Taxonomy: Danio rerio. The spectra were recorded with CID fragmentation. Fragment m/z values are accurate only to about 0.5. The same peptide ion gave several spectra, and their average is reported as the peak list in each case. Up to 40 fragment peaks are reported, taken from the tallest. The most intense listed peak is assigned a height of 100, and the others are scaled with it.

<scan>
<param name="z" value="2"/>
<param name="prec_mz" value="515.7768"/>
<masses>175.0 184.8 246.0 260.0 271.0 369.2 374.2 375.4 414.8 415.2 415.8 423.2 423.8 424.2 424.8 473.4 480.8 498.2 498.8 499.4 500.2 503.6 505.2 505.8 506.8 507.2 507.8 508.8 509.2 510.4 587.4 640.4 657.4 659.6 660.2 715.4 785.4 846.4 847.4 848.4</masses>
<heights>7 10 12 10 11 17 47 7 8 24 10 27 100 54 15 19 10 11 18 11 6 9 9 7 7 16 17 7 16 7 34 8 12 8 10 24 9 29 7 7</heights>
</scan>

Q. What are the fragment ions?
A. y1 (175.0), y2 (246.0), y3 (374.2), y4 (473.4), y5 (587.4), y6 (715.4), y7 (846.4), y7(2+) (423.8), b6 (657.4), b7 (785.4), b6-17 (640.4), prec-18(2+) (506.8), y3 isotope (375.4), y7 isotope (847.4)

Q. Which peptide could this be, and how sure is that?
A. AIMQNVQAR (confidence 99%)

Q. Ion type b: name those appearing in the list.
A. b6 and b7.

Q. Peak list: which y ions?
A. y1, y2, y3, y4, y5, y6 and y7.